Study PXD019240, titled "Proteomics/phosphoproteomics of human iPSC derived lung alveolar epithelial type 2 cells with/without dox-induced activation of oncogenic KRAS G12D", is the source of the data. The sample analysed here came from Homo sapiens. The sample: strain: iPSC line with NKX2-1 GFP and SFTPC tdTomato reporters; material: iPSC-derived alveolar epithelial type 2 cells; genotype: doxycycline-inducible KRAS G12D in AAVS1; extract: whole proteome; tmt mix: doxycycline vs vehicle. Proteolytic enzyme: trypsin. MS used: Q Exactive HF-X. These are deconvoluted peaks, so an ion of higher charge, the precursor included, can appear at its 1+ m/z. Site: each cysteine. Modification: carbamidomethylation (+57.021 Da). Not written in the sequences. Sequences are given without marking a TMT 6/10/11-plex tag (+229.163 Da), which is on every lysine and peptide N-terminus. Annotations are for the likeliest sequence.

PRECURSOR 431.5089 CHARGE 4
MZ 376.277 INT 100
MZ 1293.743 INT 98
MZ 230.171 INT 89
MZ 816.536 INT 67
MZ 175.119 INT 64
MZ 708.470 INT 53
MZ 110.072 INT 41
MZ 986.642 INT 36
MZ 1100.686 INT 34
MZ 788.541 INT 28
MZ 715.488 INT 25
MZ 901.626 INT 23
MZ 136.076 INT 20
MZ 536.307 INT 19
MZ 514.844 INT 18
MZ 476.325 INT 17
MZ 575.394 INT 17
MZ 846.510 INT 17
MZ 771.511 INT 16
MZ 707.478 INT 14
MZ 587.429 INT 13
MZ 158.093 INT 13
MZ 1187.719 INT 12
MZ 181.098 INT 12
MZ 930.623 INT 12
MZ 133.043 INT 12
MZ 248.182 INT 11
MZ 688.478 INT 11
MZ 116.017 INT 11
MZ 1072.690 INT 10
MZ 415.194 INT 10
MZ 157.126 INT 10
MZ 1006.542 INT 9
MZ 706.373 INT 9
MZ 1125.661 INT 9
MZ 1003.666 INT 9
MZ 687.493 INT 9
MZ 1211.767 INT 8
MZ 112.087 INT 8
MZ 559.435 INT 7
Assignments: y1 = 376.277; cleaved tag = 230.171; b3 = 816.536; b5 = 986.642; b6 = 1100.686; a3 = 788.541; b2 = 715.488; y2 = 536.307; b1 = 587.429; b7 = 1187.719; imm(C(cam)) = 133.043; a6 = 1072.690; a2 = 687.493; a1 = 559.435
Assignment: KQTIGNSCK
Probability correct: 99%
Runners-up: none
Modified residues: only the fixed ones
Precursor mass error: -0.1 ppm
Share of listed intensity explained: 46%
Bond coverage: 7 of 8
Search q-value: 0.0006
Organism: Homo sapiens
Precursor neutral mass: 1722.006 Da